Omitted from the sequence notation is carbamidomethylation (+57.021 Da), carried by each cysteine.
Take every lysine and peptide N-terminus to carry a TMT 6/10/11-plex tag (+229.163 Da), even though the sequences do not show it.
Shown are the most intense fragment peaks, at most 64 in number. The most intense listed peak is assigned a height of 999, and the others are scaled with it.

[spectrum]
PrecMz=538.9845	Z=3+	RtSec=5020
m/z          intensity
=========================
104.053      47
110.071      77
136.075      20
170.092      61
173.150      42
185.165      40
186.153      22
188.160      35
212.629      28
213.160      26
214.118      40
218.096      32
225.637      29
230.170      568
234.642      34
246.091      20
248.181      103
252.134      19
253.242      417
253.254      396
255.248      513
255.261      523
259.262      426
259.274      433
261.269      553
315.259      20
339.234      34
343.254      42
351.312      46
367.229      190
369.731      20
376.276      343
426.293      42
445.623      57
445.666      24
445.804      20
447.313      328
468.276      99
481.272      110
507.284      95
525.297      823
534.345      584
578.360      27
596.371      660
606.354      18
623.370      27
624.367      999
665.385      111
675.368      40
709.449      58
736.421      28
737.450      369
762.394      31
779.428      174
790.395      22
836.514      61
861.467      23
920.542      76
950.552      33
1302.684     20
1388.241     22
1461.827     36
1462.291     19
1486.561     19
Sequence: HTGVLVNMSAK
Confidence in the match: 0.90
Next best: none
Mods: only the fixed ones
Molecular formula: C65[13C]8H125N17[15N]2O19S
Monoisotopic mass: 1613.9329 Da
Precursor mass error: -0.8 ppm
Intensity explained: 57%
Neutral mass: 1613.932 Da
Residues the ladder does not order: none
Peak identities: 624.37 b4+, 525.30 b3+, 596.37 a4+, 534.35 y3+, 230.17 tag ion, 737.45 b5+, 376.28 y1+, 447.31 y2+, 367.23 b1+, 779.43 y5+, 665.39 y4+, 468.28 b2+, 507.28 b3-H2O+, 110.07 H immonium, 836.51 b6+, 104.05 M immonium, 214.12 int(VN), 185.17 int(VL-CO), 339.23 a1+, 234.64 b2++, 218.10 int(NM-CO), 762.39 y5-NH3+, 225.64 b2-H2O++, 213.16 int(VL), 861.47 y6-NH3+, 246.09 int(NM), 606.35 b4-H2O+

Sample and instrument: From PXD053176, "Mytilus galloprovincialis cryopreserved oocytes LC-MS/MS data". Sample organism: Mytilus galloprovincialis. Sample details: material: oocytes; multiplexed conditions: seawater control, DMSO 1.5 M, ethylene glycol 1.5 M, each cryoprotectant with flash freezing or monitored slow freezing; fraction: 7. Proteins were cut into peptides with trypsin. The experiment used LTQ Orbitrap Elite as its mass spectrometer.